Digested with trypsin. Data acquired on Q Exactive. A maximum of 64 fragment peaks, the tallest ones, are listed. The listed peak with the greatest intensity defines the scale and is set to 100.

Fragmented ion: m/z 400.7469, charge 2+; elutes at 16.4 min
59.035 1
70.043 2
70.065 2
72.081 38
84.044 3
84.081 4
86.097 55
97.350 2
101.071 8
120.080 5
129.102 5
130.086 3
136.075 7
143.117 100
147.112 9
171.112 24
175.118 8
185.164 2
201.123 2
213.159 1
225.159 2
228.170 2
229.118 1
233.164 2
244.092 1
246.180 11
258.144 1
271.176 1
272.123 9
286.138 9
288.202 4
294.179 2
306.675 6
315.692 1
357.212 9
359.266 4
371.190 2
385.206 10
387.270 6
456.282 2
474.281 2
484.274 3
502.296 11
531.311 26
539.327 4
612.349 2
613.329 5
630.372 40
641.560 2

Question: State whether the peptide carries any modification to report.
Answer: No modifications to list.

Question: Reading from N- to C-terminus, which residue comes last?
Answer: Lysine, K.

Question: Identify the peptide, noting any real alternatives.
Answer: GLVGDIVK
Est. probability: 95%

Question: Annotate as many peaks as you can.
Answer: 147.112 (y1); 246.180 (y2); 359.266 (y3); 531.311 (y5); 315.692 (y6^2); 171.112 (b2); 129.102 (y1-H2O); 130.086 (y1-NH3); 228.170 (y2-H2O); 456.282 (y4-H2O); 143.117 (a2); 185.164 (LV-CO internal); 201.123 (DI-CO internal); 213.159 (LV internal); 229.118 (DI internal); 272.123 (VGD internal); 286.138 (GDI internal); 385.206 (LVGD internal); 72.081 (imm V); 84.081 (imm K-NH3); 86.097 (imm L/I)

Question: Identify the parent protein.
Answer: Nucleoside diphosphate kinase B (NME2, Q50KA8), residues 19 to 26 (other genes whose proteins hold it: 4).

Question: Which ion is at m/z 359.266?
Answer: The peak at m/z 359.266 comes from y3, that is, the last 3 residues (IVK), charge 1+.

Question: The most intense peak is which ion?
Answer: That's a2 at m/z 143.117, in other words the first 2 residues (GL), charge 1+, minus CO.

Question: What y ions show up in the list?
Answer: y1, y2, y3, y5 and y6.